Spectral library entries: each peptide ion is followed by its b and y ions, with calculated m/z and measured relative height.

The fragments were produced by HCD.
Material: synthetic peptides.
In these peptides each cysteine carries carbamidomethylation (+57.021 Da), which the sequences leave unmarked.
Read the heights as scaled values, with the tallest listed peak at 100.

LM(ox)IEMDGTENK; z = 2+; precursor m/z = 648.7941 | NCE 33
<pre>
147.113 = 30% y1
261.127 = 90% b2
261.156 = 47% y2
374.211 = 9% b3
390.198 = 19% y3
491.246 = 10% y4
503.253 = 7% b4
548.267 = 76% y5
592.252 = 7% y10²⁺
663.294 = 55% y6
794.335 = 47% y7
923.378 = 54% y8
1036.462 = 100% y9
1183.497 = 22% y10
</pre>

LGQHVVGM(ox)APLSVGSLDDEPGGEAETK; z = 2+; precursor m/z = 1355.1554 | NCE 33
<pre>
171.113 = 4% b2
248.160 = 14% y2
377.203 = 7% y3
436.230 = 42% b4
448.240 = 18% y4
535.299 = 80% b5
634.367 = 45% b6
691.326 = 8% y7
691.389 = 10% b7
788.378 = 100% y8
838.424 = 12% b8
839.435 = 6% b17²⁺
909.461 = 23% b9
917.421 = 20% y9
1032.448 = 17% y10
1119.598 = 7% b11
1147.475 = 8% y11
1206.630 = 7% b12
1260.559 = 10% y12
1305.698 = 10% b13
1404.613 = 20% y14
1503.681 = 12% y15
1590.713 = 12% y16
1677.863 = 8% b17
1800.850 = 19% y18
1871.887 = 6% y19
1921.932 = 6% b19
</pre>

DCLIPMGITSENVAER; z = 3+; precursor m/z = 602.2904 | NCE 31
<pre>
175.119 = 100% y1
237.637 = 6% y4²⁺
276.065 = 97% b2
304.162 = 33% y2
375.199 = 52% y3
389.149 = 72% b3
453.220 = 3% y8²⁺
502.233 = 27% b4
538.273 = 5% y10²⁺
588.310 = 62% y5
652.319 = 26% y12²⁺
717.353 = 37% y6
730.326 = 25% b6
765.403 = 1% y14²⁺
787.348 = 36% b7
804.385 = 83% y7
900.432 = 21% b8
905.432 = 59% y8
1001.479 = 9% b9
1018.516 = 6% y9
1075.538 = 22% y10
1206.578 = 5% y11
1217.554 = 1% b11
1303.631 = 4% y12
1331.597 = 2% b12
</pre>

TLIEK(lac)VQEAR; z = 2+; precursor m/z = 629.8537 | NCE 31
<pre>
175.119 = 100% y1
215.139 = 83% b2
246.156 = 36% y2
328.223 = 16% b3
401.725 = 6% y6²⁺
503.257 = 65% y4
579.330 = 2% y9²⁺
602.326 = 46% y5
802.442 = 32% y6
884.509 = 1% b7
931.484 = 50% y7
1013.551 = 1% b8
1044.568 = 73% y8
</pre>

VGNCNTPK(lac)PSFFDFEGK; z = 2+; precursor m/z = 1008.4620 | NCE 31
<pre>
147.113 = 37% y1
204.134 = 20% y2
271.140 = 23% b3
333.177 = 23% y3
480.245 = 26% y4
520.745 = 7% b9²⁺
545.214 = 6% b5
685.835 = 10% y11²⁺
736.359 = 28% y12²⁺
742.341 = 23% y6
743.314 = 1% b7
768.843 = 1% b13²⁺
793.380 = 9% y13²⁺
873.396 = 1% y14²⁺
889.409 = 3% y7
906.898 = 9% b15²⁺
943.430 = 3% b8
958.928 = 1% y16²⁺
976.441 = 14% y8
1040.483 = 1% b9
1073.494 = 100% y9
1273.610 = 16% y10
1370.663 = 72% y11
1471.710 = 17% y12
</pre>

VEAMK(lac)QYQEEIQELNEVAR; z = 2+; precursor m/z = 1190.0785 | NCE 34
<pre>
175.119 = 100% y1
229.118 = 27% b2
246.156 = 10% y2
300.155 = 34% b3
588.310 = 22% y5
701.394 = 20% y6
830.437 = 23% y7
958.495 = 30% y8
1071.579 = 18% y9
1200.622 = 28% y10
1329.664 = 24% y11
1457.723 = 29% y12
1620.786 = 38% y13
1748.845 = 15% y14
</pre>

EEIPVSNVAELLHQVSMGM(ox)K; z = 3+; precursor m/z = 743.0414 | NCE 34
<pre>
147.113 = 10% y1
259.092 = 100% b2
294.148 = 5% y2
351.170 = 15% y3
467.218 = 4% y8²⁺
482.210 = 4% y4
568.298 = 6% b5
569.242 = 10% y5
668.311 = 6% y6
680.342 = 8% y12²⁺
786.897 = 5% y14²⁺
796.369 = 8% y7
830.413 = 30% y15²⁺
879.948 = 6% y16²⁺
928.474 = 24% y17²⁺
933.428 = 20% y8
1046.512 = 12% y9
1159.596 = 5% y10
1288.639 = 7% y11
1359.676 = 13% y12
1659.819 = 3% y15
</pre>

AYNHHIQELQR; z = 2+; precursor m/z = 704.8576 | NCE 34
<pre>
175.119 = 16% y1
235.108 = 10% b2
303.178 = 5% y2
349.151 = 4% b3
416.262 = 15% y3
462.257 = 28% y7²⁺
486.210 = 12% b4
530.786 = 27% y8²⁺
545.304 = 10% y4
587.807 = 8% y9²⁺
623.268 = 18% b5
669.339 = 6% y10²⁺
673.363 = 40% y5
736.353 = 11% b6
786.447 = 81% y6
923.506 = 100% y7
1060.565 = 11% y8
1174.608 = 12% y9
</pre>

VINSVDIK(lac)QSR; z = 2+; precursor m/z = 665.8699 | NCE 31
<pre>
175.119 = 10% y1
213.160 = 54% b2
262.151 = 11% y2
327.203 = 17% b3
352.208 = 1% y5²⁺
390.210 = 17% y3
409.722 = 1% y6²⁺
414.235 = 9% b4
459.256 = 2% y7²⁺
502.772 = 1% y8²⁺
513.303 = 2% b5
559.794 = 1% y9²⁺
590.326 = 35% y4
616.336 = 1% y10²⁺
628.330 = 3% b6
703.410 = 27% y5
741.414 = 1% b7
818.437 = 94% y6
917.505 = 33% y7
941.530 = 1% b8
1004.537 = 40% y8
1118.580 = 100% y9
1231.664 = 3% y10
</pre>

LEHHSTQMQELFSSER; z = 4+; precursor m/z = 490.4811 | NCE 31
<pre>
173.089 = 7% b4³⁺
175.119 = 47% y1
239.616 = 2% y4²⁺
243.134 = 6% b2
302.646 = 1% b5²⁺
304.162 = 12% y2
313.151 = 11% y5²⁺
322.148 = 1% b8³⁺
380.193 = 5% b3
391.194 = 26% y3
407.849 = 2% b10³⁺
417.199 = 26% b7²⁺
434.214 = 1% y7²⁺
478.226 = 100% y4
482.719 = 32% b8²⁺
517.252 = 5% b4
546.748 = 50% b9²⁺
552.588 = 1% b14³⁺
604.284 = 6% b5
611.269 = 55% b10²⁺
625.294 = 85% y5
627.793 = 2% y10²⁺
667.812 = 8% b11²⁺
705.331 = 5% b6
738.378 = 12% y6
741.346 = 2% b12²⁺
833.390 = 21% b7
867.421 = 5% y7
964.431 = 9% b8
995.479 = 1% y8
1092.489 = 2% b9
1221.532 = 3% b10
1334.616 = 1% b11
</pre>

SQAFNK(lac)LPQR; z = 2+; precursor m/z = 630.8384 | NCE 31
<pre>
175.119 = 62% y1
216.098 = 100% b2
287.135 = 50% b3
303.178 = 3% y2
400.230 = 81% y3
414.240 = 2% y6²⁺
434.203 = 4% b4
513.314 = 30% y4
548.246 = 2% b5
713.430 = 17% y5
748.362 = 6% b6
827.473 = 40% y6
861.446 = 2% b7
958.499 = 1% b8
974.542 = 46% y7
1045.579 = 66% y8
</pre>